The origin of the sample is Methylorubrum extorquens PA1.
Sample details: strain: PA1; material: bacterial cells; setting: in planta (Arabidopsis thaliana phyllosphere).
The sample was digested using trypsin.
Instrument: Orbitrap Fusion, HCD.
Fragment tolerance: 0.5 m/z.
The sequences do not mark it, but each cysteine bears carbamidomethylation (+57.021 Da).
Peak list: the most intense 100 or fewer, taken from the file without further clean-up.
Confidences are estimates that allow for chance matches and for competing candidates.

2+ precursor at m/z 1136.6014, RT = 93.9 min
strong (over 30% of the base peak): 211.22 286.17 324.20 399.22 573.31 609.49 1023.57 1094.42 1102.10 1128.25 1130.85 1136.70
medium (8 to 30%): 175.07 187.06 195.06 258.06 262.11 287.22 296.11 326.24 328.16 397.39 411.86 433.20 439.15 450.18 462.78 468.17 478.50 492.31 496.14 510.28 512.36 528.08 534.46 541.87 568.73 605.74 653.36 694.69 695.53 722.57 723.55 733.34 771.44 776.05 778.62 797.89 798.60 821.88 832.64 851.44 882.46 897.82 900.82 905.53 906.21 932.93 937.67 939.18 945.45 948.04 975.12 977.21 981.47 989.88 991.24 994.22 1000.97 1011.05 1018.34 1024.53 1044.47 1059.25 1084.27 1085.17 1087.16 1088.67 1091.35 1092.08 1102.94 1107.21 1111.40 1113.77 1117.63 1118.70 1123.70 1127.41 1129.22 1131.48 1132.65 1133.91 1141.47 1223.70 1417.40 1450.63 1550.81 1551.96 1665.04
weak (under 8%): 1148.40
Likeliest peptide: DAVLPILPETEAPQPGAPGPFR
Assignment confidence: 99%
Molecular formula: C104H162N26O31; Calculated monoisotopic mass: 2271.1899 Da; Mass error: -0.7 ppm; Matched intensity: 32%; Bond coverage: 10 of 21; Taxon: Methylorubrum extorquens; Precursor neutral mass: 2271.188 Da; Stretches of unproven order: D1-A2, P5-I6, P8-T10, P13-A17, P18-F21
Identified fragments: {"175.07": "y1", "573.31": "y5", "1023.57": "y10", "1094.42": "y11", "1223.70": "y12", "1550.81": "y15", "776.05": "y15²⁺", "832.64": "y16²⁺", "937.67": "y18²⁺", "994.22": "y19²⁺", "187.06": "b2", "286.17": "b3", "399.22": "b4", "609.49": "b6", "722.57": "b7", "258.06": "a3", "1024.53": "y10 isotope", "1551.96": "y15 isotope"}